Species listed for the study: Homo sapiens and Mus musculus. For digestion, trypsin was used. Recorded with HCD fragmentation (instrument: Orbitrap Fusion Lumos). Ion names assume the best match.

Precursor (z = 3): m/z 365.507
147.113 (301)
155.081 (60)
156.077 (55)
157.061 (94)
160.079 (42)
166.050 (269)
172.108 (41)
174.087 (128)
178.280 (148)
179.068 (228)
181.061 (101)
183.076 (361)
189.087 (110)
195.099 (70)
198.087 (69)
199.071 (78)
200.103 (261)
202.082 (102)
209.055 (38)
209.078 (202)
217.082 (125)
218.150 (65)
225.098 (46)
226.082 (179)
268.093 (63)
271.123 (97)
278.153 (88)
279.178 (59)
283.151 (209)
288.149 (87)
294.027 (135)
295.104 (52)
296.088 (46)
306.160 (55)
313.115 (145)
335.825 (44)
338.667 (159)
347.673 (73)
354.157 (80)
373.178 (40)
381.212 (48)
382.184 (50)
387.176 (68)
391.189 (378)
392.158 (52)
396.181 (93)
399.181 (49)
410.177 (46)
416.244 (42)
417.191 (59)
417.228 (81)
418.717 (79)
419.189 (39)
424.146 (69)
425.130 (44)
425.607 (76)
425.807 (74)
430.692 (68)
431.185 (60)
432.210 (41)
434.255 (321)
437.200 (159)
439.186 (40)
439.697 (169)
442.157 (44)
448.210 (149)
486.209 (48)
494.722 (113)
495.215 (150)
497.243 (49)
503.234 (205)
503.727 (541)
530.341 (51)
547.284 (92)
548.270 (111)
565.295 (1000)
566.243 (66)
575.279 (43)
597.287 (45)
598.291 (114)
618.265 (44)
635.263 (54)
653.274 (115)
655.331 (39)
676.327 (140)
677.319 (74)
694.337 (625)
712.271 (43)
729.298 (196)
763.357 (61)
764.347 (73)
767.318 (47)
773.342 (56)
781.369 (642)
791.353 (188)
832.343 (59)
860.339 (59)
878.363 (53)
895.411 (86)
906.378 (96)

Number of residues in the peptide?
9 residues.

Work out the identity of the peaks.
y(1) +K 147.113; y(2) +M 278.153; y(3) +R 434.255; y(4) +M 565.295; y(4)^2 283.151; y(5) +E 694.337; y(5)^2 347.673; y(6) +S 781.369; y(6)^2 391.189; y(7) +N 895.411; y(7)^2 448.210; b(2) +AQ 200.103; y(3)-H2O 416.244; y(3)-NH3 417.228; y(4)-H2O 547.284; y(4)-NH3 548.270; y(5)-H2O 676.327; y(5)-H2O^2 338.667; y(6)-H2O 763.357; y(6)-NH3 764.347; y(6)-H2O^2 382.184; y(7)-NH3^2 439.697; y(8)-H2O^2 503.234; y(8)-NH3^2 503.727; b(2)-NH3 183.076; a(2) 172.108; int NS-CO 174.087; int SE-CO 189.087; int SE-H2O 199.071; int NS 202.082; int SE 217.082; int MR 288.149; int EMR-H2O 399.181; int EMR 417.191; int MRM 419.189

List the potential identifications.
AQNSEMRMK
Chance of being right: 99%

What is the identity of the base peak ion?
The ion y(4) accounts for m/z 565.295: the last 4 residues (MRMK), charge 1+.

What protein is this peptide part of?
Kinesin-like protein KIF2C (KIF2C, Q99661, Homo sapiens), residues 210 to 218.

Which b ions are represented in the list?
b2.

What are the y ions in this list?
y1, y2, y3, y4, y5, y6 and y7.